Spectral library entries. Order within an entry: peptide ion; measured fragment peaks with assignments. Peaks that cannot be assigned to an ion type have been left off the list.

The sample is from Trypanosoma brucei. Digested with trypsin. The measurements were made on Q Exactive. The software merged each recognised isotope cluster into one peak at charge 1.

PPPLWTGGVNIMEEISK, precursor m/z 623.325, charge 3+
102.055 = 15 Imm-E
104.053 = 17 Imm-M
129.103 = 44 y1-H2O
147.113 = 22 y1
183.113 = 14 int(IS-H2O)
200.140 = 35 int(NI-CO)
201.125 = 18 int(IS)
228.135 = 13 int(NI)
234.145 = 34 y2
347.229 = 19 y3
390.133 = 31 int(MEE)
405.251 = 19 b4
476.272 = 18 y4
591.333 = 23 b5
605.314 = 45 y5
736.357 = 100 y6
788.405 = 15 b8-H2O
806.419 = 62 b8
849.442 = 19 y7
877.490 = 16 a9
905.493 = 25 b9
963.489 = 29 y8
1019.538 = 26 b10
Match confidence: 0.99

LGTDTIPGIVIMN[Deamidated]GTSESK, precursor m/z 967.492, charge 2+
129.103 = 2 y1-H2O
147.113 = 2 y1
268.166 = 2 int(IPG)
272.161 = 2 b3
367.234 = 4 int(PGIV)
369.177 = 5 b4-H2O
387.188 = 10 b4
470.226 = 26 b5-H2O
488.236 = 10 b5
573.324 = 9 a6
583.307 = 24 b6-H2O
601.318 = 3 b6
608.286 = 10 y6
723.313 = 6 y7
854.357 = 7 y8
1066.506 = 7 y10
1333.669 = 100 y13
Match confidence: 0.98

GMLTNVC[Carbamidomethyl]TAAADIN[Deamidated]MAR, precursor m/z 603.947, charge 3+
161.075 = 36 a2
175.119 = 53 y1
189.070 = 36 b2
302.154 = 16 b3
377.197 = 84 y3
492.225 = 79 y4
720.336 = 100 y6
791.372 = 87 y7
862.409 = 93 y8
933.445 = 32 y9
1034.495 = 31 y10
Match confidence: 0.99